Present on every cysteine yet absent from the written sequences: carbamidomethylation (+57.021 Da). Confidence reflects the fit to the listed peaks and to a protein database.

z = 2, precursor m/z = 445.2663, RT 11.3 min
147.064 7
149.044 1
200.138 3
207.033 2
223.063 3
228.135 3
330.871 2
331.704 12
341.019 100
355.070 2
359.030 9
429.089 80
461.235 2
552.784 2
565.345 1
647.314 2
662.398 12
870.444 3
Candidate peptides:
* NLPPPPVR | probable, 90%
Theoretical neutral mass: 888.5181 Da | Precursor mass error: -0.1 ppm | Bonds covered: 2 of 7 | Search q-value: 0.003 | Stretches of unproven order: N1-L2, P4-R8
Peak identities: 331.704 [y6 2+]; 662.398 [y6]; 228.135 [b2]; 200.138 [a2]; 565.345 [y5]

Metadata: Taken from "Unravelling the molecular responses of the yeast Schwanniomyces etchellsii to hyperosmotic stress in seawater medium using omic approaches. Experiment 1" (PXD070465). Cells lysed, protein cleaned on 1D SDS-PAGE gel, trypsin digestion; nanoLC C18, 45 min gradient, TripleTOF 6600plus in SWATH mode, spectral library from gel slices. Sample conditions: organism: Schwanniomyces etchellsii; strain: CECT 11406; material: yeast cells. Digestion: trypsin. Tandem mass spectra were obtained on TripleTOF 6600+.